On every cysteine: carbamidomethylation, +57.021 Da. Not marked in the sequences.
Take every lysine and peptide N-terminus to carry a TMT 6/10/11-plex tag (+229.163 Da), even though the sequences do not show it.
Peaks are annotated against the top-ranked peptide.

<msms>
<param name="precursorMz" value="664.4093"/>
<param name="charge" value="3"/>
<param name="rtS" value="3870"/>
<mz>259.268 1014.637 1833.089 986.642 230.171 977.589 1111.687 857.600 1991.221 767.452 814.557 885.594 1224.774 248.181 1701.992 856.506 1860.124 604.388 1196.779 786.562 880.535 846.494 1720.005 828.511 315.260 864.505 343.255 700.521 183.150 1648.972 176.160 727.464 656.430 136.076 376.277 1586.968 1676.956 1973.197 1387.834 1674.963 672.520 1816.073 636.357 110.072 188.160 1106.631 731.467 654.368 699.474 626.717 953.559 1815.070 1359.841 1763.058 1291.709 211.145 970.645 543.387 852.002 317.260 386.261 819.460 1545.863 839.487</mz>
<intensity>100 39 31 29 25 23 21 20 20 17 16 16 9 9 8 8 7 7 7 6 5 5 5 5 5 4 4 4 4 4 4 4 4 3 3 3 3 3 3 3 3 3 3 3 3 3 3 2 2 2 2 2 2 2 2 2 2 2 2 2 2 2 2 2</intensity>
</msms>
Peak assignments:
- 604.388: y3
- 767.452: y4
- 880.535: y5
- 977.589: y6
- 1106.631: y7
- 1291.709: y9
- 1648.972: y10
- 343.255: b1
- 814.557: b3
- 885.594: b4
- 1014.637: b5
- 1111.687: b6
- 1224.774: b7
- 1387.834: b8
- 1860.124: b10
- 315.260: a1
- 672.520: a2
- 786.562: a3
- 857.600: a4
- 986.642: a5
- 1196.779: a7
- 1359.841: a8
- 1991.221: prec
- 636.357: int YKD
- 731.467: int PIYK
- 846.494: int PIYKD
- 136.076: immonium Y
- 230.171: tag ion
Top hit: LKNAEPIYKDL 99%
Mods: only the fixed ones
Monoisotopic mass: 1990.2071 Da
Mass error: -0.5 ppm
Explained intensity: 56%
Bond coverage: 9 of 10
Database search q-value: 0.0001
Species: Bacillus subtilis
Residues the ladder does not order: K9-D10

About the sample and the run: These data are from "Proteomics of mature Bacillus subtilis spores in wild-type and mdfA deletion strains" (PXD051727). The sample was obtained from Bacillus subtilis PY79. Sample details: strain: PY79; material: mature spores; extract: high pH reversed-phase peptide fraction; fraction: 5. Digestion enzyme: trypsin. Which instrument? Orbitrap Fusion.